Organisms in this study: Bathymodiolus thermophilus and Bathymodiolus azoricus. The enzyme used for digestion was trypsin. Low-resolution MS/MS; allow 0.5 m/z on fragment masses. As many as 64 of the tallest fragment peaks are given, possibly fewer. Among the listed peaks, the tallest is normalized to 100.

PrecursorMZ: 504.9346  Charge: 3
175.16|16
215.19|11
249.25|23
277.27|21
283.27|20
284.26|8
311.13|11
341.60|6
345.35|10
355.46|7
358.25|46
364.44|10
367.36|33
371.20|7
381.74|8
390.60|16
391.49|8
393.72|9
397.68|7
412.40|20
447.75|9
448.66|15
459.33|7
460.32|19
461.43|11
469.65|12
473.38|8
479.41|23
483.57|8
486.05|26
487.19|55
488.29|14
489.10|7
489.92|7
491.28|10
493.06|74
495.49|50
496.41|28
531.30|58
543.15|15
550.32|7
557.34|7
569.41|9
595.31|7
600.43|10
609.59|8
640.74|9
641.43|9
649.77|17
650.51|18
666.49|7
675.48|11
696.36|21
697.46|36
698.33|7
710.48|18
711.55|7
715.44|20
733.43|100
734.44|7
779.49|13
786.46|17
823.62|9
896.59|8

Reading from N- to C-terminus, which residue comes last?
Lysine [K].

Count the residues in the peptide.
Its length is 14 residues.

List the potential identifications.
TLTINPSADLEPNK
Assignment confidence: 99%

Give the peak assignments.
215.19 -> b2; 355.46 -> b7-H2O^2; 358.25 -> y3; 364.44 -> b7^2; 393.72 -> y7^2; 486.05 -> y9^2; 487.19 -> y4; 488.29 -> y4+i; 543.15 -> y10^2 or b5; 600.43 -> y5; 649.77 -> y12^2; 697.46 -> y13-H2O^2 or y6-H2O; 715.44 -> y6; 786.46 -> y7